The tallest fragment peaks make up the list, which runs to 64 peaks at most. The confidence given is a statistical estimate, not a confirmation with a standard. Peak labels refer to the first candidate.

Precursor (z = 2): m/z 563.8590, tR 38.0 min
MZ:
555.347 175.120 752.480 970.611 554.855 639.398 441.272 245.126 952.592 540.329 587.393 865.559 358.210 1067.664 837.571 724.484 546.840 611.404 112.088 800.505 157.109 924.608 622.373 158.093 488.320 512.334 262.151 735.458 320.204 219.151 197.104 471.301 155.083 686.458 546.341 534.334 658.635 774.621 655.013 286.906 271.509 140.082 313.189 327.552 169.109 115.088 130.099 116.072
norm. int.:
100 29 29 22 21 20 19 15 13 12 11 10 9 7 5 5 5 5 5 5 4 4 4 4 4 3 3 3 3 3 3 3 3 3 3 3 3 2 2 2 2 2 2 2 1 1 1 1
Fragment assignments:
m/z 175.120: y1 +R
m/z 262.151: y2 +S
m/z 488.320: y4 +LI
m/z 587.393: y5 +V
m/z 686.458: y6 +V
m/z 800.505: y7 +N
m/z 970.611: y9 +GL
m/z 540.329: b5
m/z 639.398: b6 +V
m/z 320.204: b6++
m/z 752.480: b7 +L
m/z 865.559: b8 +I
m/z 952.592: b9 +S
m/z 157.109: y1-H2O
m/z 158.093: y1-NH3
m/z 245.126: y2-NH3
m/z 358.210: y3-NH3
m/z 471.301: y4-NH3
m/z 197.104: b2-NH3
m/z 622.373: b6-NH3
m/z 735.458: b7-NH3
m/z 512.334: a5
m/z 611.404: a6
m/z 724.484: a7
m/z 837.571: a8
m/z 924.608: a9
m/z 554.855: precursor-H2O++
m/z 555.347: precursor-NH3++
m/z 313.189: int. NVV
m/z 112.088: imm. R-NH3
Top candidate: RGLNVVLISR (0.99)
Modifications: none; Formula: C49H91N17O13; Calculated monoisotopic mass: 1125.6982 Da; Precursor mass error: +4.6 ppm; Explained intensity: 85%; Species: Homo sapiens; Observed mass: 1125.703 Da; Order not shown by the fragments: G2-L3

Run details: Origin (species): Homo sapiens. Proteins were cut into peptides with trypsin. Fragmentation technique: HCD.